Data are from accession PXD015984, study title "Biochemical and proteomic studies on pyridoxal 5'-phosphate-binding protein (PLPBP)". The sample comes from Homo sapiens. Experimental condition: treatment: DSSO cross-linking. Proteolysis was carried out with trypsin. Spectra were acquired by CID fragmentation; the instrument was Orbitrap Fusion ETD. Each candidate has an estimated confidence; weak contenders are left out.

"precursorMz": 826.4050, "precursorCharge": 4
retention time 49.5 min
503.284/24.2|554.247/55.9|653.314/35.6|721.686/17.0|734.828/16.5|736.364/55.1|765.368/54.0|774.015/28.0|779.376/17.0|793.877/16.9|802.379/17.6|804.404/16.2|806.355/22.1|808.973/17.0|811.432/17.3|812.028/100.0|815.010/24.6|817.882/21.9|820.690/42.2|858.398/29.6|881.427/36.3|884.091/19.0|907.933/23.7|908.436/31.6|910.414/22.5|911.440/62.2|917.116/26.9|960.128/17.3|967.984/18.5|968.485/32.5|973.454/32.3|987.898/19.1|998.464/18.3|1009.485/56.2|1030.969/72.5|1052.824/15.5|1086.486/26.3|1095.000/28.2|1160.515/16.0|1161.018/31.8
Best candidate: RYLDGLTAERTSQNSELNNMQDLVEDYK
Reliability: 90%
Runners-up: none close
Modifications: none
Formula: C138H220N40O52S
Theoretical neutral mass: 3301.5521 Da
Explained intensity: 38%
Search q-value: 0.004
Precursor neutral mass: 3301.591 Da
Fragment ions:
* 554.247 = y(4)
* 653.314 = y(5)
* 721.686 = b(19)+++
* 765.368 = b(20)+++
* 881.427 = y(7)
* 884.091 = b(23)+++
* 911.440 = b(16)++
* 917.116 = b(24)+++
* 960.128 = b(25)+++
* 967.984 = b(17)++
* 968.485 = b(17)++ M+1
* 998.464 = b(26)+++
* 1009.485 = y(8)
* 1052.824 = b(27)+++